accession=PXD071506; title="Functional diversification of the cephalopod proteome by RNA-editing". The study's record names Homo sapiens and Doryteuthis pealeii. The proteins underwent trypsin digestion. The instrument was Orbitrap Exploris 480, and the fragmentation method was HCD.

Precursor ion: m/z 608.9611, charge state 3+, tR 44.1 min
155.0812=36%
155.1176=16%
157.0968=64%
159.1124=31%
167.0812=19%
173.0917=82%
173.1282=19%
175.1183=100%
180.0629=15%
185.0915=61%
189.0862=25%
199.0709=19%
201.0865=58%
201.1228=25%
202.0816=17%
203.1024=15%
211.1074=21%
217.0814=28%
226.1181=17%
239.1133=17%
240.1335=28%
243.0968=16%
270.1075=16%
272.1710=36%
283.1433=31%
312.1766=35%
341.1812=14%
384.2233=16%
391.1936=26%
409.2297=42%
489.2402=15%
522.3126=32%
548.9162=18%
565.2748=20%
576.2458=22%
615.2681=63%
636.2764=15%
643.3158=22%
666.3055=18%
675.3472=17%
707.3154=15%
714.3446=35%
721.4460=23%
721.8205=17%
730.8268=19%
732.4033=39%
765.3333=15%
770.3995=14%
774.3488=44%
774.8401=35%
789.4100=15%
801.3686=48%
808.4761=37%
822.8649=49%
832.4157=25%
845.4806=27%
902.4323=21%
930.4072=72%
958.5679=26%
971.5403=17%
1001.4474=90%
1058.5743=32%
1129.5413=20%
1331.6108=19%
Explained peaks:
* 175.1183 = y1 +R
* 272.1710 = y2 +P
* 409.2297 = y3 +H
* 522.3126 = y4 +I
* 721.4460 = y6 +AK
* 808.4761 = y7 +S
* 971.5403 = y8 +Y
* 1058.5743 = y9 +S
* 675.3472 = y12^2 +SGF
* 185.0915 = b2 +PS
* 167.0812 = b2-H2O
* 157.0968 = a2
Peptide matches:
1. PSSGM[+15.9949]SGFSYSAKIHPR (98%)
Chemical formula: C79H121N23O25S
Theoretical neutral mass: 1823.8625 Da
Share of listed intensity explained: 25%
Cleavages seen: 10 of 16
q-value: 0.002
Stretches of unproven order: P1-S2, S3-M5, S6-F8, A12-K13